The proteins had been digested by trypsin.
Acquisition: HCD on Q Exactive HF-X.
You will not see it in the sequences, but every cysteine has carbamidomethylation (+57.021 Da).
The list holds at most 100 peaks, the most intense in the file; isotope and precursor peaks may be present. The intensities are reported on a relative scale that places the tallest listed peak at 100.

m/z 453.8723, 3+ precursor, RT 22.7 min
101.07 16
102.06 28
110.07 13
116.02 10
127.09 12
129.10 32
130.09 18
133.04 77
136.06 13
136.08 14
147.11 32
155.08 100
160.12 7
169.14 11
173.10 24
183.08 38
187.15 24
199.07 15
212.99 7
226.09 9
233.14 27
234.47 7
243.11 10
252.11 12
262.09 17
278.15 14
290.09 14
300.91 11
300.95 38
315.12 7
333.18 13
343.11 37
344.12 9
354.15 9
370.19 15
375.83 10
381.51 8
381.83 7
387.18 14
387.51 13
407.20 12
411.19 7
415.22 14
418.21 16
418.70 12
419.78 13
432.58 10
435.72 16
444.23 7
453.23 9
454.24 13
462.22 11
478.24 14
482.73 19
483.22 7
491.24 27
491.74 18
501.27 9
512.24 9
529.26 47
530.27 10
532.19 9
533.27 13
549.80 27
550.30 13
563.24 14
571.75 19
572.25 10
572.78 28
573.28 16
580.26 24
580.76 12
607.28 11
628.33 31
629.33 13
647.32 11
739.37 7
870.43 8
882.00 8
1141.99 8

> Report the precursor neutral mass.
1358.595 Da, the result of (m/z minus 1.00728) times 3.

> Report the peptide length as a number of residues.
The peptide is 11 residues long.

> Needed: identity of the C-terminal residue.
The residue is lysine (K).

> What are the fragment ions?
- immonium Q, 101.07
- a1+, 102.06
- immonium H, 110.07
- y1-H2O+, 129.10
- y1-NH3+, 130.09
- immonium C(cam), 133.04
- y1+, 147.11
- a2+, 173.10
- b2-H2O+, 183.08
- y2+, 278.15
- b3-H2O+, 343.11
- b3-H2O+ isotope, 344.12
- y6-NH3++, 370.19
- y9+++, 387.18
- y9+++ isotope, 387.51
- y3+, 415.22
- y7++, 435.72
- y8-H2O++, 491.24
- y8-H2O++ isotope, 491.74
- y4-NH3+, 512.24
- y4+, 529.26
- y4+ isotope, 530.27
- int(CENQ), 532.19
- y9-NH3++, 571.75
- y9-NH3++ isotope, 572.25
- y9++, 580.26
- y9++ isotope, 580.76
- y5+, 628.33
- y6-NH3+, 739.37
- y7+, 870.43

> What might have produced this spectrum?
EACENQVNHMK (0.99)